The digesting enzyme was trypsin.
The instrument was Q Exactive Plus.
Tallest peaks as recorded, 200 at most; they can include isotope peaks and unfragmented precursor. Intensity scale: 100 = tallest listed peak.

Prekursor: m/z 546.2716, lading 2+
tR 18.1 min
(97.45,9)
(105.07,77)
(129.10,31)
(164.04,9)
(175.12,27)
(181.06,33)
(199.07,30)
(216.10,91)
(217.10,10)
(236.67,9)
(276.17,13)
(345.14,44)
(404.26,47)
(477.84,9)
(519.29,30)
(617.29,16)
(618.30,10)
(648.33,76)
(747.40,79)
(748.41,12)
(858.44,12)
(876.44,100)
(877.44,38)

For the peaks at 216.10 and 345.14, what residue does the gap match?
Peak-to-peak difference 129.04; matches glutamate (E), residue mass 129.04.

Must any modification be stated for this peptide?
None.

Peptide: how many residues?
It contains 9 residues.

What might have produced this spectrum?
SQEVEDKTR - high, 99%

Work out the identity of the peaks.
175.12: y1 +R
276.17: y2 +T
404.26: y3 +K
519.29: y4 +D
648.33: y5 +E
747.40: y6 +V
876.44: y7 +E
216.10: b2 +SQ
345.14: b3 +E
858.44: y7-H2O
199.07: b2-NH3
217.10: b2 iso1
748.41: y6 iso1
877.44: y7 iso1

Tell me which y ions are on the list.
y1, y2, y3, y4, y5, y6 and y7.

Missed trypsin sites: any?
1: after K7.

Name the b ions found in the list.
b2 and b3.